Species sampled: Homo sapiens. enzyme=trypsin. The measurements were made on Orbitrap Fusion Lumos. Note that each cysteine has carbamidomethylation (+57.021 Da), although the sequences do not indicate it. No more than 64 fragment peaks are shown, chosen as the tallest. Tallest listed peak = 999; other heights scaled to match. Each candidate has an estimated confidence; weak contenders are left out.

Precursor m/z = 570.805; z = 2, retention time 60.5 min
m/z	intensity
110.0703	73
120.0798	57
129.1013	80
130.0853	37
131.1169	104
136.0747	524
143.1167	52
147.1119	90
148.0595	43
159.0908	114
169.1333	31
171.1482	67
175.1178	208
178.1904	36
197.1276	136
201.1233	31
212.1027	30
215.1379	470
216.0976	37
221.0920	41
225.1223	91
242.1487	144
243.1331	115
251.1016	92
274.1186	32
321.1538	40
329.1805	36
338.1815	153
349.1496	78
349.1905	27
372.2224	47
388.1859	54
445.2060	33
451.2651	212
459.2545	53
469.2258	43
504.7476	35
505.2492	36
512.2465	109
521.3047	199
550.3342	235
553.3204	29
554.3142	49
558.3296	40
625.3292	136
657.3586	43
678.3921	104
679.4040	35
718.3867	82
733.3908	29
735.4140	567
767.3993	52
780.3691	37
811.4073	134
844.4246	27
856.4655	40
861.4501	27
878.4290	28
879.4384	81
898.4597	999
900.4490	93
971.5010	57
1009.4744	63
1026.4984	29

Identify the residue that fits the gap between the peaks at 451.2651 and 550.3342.
The gap is 99.0691, which matches valine (V), residue mass 99.0684.

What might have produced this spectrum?
ELYGQVLYR (confidence 0.99)

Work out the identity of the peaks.
y6+ 735.4140
Y immonium 136.0747
a2+ 215.1379
y4+ 550.3342
y3+ 451.2651
y1+ 175.1178
y2+ 338.1815
b2+ 243.1331
y5+ 678.3921
b2-H2O+ 225.1223
y6-NH3+ 718.3867
internal YGQ 349.1496
b3-H2O+ 388.1859
internal YG 221.0920
y2-NH3+ 321.1538
b4-H2O+ 445.2060

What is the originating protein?
Signal recognition particle subunit SRP72 (SRP72, O76094), residues 113 to 121.

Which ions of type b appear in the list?
b2.

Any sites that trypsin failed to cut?
No.

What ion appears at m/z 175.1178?
m/z 175.1178 = y1+; the last residue (R), charge 1+.